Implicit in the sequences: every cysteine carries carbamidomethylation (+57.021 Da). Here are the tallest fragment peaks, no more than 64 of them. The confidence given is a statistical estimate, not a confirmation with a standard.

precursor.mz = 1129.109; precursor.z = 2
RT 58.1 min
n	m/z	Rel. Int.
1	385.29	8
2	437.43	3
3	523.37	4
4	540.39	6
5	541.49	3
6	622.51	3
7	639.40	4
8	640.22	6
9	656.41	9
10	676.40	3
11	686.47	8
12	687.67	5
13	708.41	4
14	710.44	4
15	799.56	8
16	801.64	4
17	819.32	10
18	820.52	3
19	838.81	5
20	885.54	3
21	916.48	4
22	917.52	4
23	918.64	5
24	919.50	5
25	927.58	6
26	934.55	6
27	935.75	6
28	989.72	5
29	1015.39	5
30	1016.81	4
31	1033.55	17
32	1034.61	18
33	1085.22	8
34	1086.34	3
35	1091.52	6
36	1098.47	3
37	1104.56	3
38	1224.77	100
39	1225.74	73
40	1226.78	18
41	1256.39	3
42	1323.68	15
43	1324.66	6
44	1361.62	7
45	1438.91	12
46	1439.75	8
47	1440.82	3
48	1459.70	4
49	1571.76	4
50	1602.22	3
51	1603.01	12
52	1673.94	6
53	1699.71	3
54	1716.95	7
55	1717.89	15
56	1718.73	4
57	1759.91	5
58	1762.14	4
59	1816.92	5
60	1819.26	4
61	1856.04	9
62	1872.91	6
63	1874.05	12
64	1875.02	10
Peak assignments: 385.29 y3; 686.47 y6; 799.56 y7; 927.58 y8; 1224.77 y11; 1323.68 y12; 1438.91 y13; 1716.95 y15; 656.41 b6; 819.32 b7; 934.55 b8; 1033.55 b9; 1571.76 b14; 1759.91 b16; 1872.91 b17; 523.37 b5-18; 639.40 b6-17; 916.48 b8-18; 1856.04 b17-17; 820.52 b7 iso1; 1225.74 y11 iso1; 1324.66 y12 iso1; 1439.75 y13 iso1
Candidate peptides:
1. SQLLVDYDVPAEQITSLPLR [firm]
Chemical formula: C101H165N25O33
Protein match: Uncharacterized protein (ACA1_050380, L8H3U6)
Position in protein: 85-104
Taxon: Acanthamoeba castellanii
Order not shown by the fragments: S1-V5, P10-E12, T15-S16, P18-R20

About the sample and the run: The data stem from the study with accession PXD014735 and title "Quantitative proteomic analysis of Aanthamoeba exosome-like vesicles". Source species: Acanthamoeba castellanii. Sample details: strain: ATCC 30010; material: extracellular vesicles from culture supernatant; medium: PYG medium (proteose peptone yeast extract glucose); extract: exosome-like vesicle protein, trypsin digest, desalted. Proteins were subjected to digestion with trypsin. Mass spectrometer: LTQ Orbitrap. Fragmentation method: CID. Fragments were measured at unit resolution, so match them within 0.5 m/z.